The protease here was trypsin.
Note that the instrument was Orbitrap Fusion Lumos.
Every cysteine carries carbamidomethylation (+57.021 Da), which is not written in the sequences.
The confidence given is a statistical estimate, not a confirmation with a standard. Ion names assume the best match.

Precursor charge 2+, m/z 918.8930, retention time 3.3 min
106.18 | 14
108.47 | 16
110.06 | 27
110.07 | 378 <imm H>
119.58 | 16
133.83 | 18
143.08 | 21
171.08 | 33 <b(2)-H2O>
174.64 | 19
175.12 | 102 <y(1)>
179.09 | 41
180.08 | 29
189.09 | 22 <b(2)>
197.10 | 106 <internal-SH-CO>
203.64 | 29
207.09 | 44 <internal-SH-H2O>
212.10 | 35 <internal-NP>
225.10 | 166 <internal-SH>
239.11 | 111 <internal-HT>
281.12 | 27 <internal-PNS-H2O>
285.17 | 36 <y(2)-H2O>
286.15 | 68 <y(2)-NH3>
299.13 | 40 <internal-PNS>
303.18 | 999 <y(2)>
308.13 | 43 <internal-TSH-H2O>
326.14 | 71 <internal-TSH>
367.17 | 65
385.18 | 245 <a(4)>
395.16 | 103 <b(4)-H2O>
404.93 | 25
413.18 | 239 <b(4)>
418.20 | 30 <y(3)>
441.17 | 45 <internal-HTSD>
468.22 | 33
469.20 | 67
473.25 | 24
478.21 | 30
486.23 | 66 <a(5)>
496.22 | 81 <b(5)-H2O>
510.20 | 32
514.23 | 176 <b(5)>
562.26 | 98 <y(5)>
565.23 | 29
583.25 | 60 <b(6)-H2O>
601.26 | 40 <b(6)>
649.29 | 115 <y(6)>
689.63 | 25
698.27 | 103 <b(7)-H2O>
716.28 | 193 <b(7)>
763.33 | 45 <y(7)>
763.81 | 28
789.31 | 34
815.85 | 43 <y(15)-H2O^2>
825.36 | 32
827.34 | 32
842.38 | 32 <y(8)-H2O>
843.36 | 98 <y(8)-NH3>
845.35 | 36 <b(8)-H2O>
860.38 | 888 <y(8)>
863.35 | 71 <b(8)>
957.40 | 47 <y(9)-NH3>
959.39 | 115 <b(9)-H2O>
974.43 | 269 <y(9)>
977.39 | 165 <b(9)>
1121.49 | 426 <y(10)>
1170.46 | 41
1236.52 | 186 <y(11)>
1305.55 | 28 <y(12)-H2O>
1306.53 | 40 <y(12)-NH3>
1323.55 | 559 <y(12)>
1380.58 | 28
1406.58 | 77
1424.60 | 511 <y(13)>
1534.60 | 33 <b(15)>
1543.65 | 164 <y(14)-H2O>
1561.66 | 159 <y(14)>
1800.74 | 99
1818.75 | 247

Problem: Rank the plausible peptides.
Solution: STSHTSDFNPNSGSDQR
Probability correct: 99%

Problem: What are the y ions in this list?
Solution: y1, y2, y3, y5, y6, y7, y8, y9, y10, y11, y12, y13 and y14.